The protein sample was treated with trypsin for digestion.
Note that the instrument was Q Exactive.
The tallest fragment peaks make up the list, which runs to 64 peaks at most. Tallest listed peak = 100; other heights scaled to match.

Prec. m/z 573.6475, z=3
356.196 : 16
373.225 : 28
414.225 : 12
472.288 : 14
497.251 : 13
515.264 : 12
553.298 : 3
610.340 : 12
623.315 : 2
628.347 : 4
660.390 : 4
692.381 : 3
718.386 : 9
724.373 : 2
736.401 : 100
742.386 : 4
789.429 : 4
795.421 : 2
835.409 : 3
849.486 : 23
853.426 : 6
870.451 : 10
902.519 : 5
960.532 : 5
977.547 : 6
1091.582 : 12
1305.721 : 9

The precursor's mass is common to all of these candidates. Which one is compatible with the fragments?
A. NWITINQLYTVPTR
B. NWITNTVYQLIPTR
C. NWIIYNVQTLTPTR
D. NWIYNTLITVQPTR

A

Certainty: high
Annotation: {"y3-NH3": 356.20, "y3": 373.23, "y4": 472.29, "b4-H2O": 497.25, "b4": 515.26, "b5-H2O": 610.34, "b5": 628.35, "y6-H2O": 718.39, "b6-H2O": 724.37, "y6": 736.40, "b6": 742.39, "y7": 849.49, "b7-NH3": 853.43, "b7": 870.45, "y8": 977.55, "y9": 1091.58, "y11": 1305.72}